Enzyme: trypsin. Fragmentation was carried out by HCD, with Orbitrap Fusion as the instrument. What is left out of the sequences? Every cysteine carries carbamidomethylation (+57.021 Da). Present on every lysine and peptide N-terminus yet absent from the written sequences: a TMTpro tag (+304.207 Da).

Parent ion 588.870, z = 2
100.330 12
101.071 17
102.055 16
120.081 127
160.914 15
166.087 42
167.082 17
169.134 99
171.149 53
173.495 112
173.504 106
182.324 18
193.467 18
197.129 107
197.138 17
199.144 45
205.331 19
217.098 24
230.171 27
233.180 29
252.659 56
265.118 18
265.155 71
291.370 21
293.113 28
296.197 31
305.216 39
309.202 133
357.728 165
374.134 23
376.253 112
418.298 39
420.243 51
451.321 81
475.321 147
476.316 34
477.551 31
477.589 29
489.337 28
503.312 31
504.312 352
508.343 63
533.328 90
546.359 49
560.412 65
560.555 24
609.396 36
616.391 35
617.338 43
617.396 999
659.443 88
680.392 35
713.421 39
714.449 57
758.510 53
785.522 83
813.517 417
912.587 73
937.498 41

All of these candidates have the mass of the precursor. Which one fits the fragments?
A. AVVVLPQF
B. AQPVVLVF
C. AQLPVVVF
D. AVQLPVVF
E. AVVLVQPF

Best fit: C
In terms of matched b and y ions, the counts are 3 for A, 5 for B, 8 for C, 6 for D and 3 for E.

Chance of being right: 99%
Fragment matches: 166.087 = y1 | 265.155 = y2 | 376.253 = b1 | 504.312 = b2 | 617.396 = b3 | 714.449 = b4 | 813.517 = b5 | 912.587 = b6 | 476.316 = a2 | 785.522 = a5 | 169.134 = PV-CO internal | 171.149 = VV-CO internal | 197.129 = PV internal | 199.144 = VV internal | 296.197 = PVV internal | 101.071 = immonium Q | 120.081 = immonium F | 305.216 = tag ion